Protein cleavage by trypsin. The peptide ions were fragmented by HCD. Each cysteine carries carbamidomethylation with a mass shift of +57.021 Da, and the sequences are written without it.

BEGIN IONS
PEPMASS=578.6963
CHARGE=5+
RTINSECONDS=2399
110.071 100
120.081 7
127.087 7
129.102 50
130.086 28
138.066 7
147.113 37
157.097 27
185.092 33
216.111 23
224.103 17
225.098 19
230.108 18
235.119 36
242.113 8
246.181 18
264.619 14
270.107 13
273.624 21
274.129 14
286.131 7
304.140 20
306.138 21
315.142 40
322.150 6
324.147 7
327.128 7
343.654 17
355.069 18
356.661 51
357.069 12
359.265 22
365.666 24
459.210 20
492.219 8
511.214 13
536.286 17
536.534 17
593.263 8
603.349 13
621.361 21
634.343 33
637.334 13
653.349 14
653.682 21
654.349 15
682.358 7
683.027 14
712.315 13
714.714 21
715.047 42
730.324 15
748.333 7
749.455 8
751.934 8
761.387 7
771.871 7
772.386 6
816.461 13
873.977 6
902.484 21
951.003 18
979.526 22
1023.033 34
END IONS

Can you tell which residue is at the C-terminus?
Residue: lysine (K).

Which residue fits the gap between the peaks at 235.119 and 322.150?
The separation is 87.031, consistent with serine (S) at residue mass 87.032.

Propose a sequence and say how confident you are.
HPSHSTTPSGPGDEVARGIAGEKFDIVK
Assignment confidence: 0.99
Next best: none

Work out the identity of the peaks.
| m/z | ion |
|---|---|
| 147.113 | y_1 |
| 246.181 | y_2 |
| 359.265 | y_3 |
| 621.361 | y_5 |
| 749.455 | y_6 |
| 751.934 | y_14²⁺ |
| 816.461 | y_15²⁺ |
| 873.977 | y_16²⁺ |
| 902.484 | y_17²⁺ |
| 951.003 | y_18²⁺ |
| 634.343 | y_18³⁺ |
| 979.526 | y_19²⁺ |
| 653.349 | y_19³⁺ |
| 1023.033 | y_20²⁺ |
| 682.358 | y_20³⁺ |
| 714.714 | y_21³⁺ |
| 235.119 | b_2 |
| 322.150 | b_3 |
| 459.210 | b_4 |
| 230.108 | b_4²⁺ |
| 273.624 | b_5²⁺ |
| 324.147 | b_6²⁺ |
| 748.333 | b_7 |
| 129.102 | y_1-H2O |
| 130.086 | y_1-NH3 |
| 603.349 | y_5-H2O |
| 304.140 | b_3-H2O |
| 264.619 | b_5-H2O²⁺ |
| 315.142 | b_6-H2O²⁺ |
| 730.324 | b_7-H2O |
| 365.666 | b_7-H2O²⁺ |
| 157.097 | PS-CO internal |
| 185.092 | PS internal |
| 224.103 | PSG-H2O internal |
| 225.098 | SH internal |
| 242.113 | PSG internal |
| 270.107 | PGD internal |
| 327.128 | GPGD internal |
| 511.214 | PSGPGD internal |
| 110.071 | imm. H |
| 120.081 | imm. F |
| 653.682 | y_19³⁺ M+1 |
| 715.047 | y_21³⁺ M+1 |